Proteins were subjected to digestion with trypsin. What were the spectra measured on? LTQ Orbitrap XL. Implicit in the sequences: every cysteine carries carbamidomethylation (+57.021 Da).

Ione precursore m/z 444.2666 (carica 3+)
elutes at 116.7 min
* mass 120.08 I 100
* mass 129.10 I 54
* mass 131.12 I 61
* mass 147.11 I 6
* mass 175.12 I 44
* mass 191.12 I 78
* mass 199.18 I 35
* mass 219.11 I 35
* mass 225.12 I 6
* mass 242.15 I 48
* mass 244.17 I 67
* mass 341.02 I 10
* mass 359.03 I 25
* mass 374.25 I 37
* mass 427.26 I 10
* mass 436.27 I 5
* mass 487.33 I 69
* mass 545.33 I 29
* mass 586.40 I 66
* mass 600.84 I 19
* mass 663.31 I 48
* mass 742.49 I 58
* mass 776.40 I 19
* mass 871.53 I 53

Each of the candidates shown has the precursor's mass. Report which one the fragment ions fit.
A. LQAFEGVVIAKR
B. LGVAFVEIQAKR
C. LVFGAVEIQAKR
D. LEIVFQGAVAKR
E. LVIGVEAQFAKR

Best fit: A
The counts of b and y ions that match are 9 for A, 2 for B, 2 for C, 2 for D and 2 for E.

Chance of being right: 0.99
Fragment annotation:
120.08	F immonium
175.12	y1
191.12	internal AF-28
219.11	internal AF
225.12	b2-17
242.15	b2
374.25	y3
427.26	y8-18^2
436.27	y8^2
487.33	y4
545.33	y10^2
586.40	y5
600.84	y11-17^2
742.49	y7
871.53	y8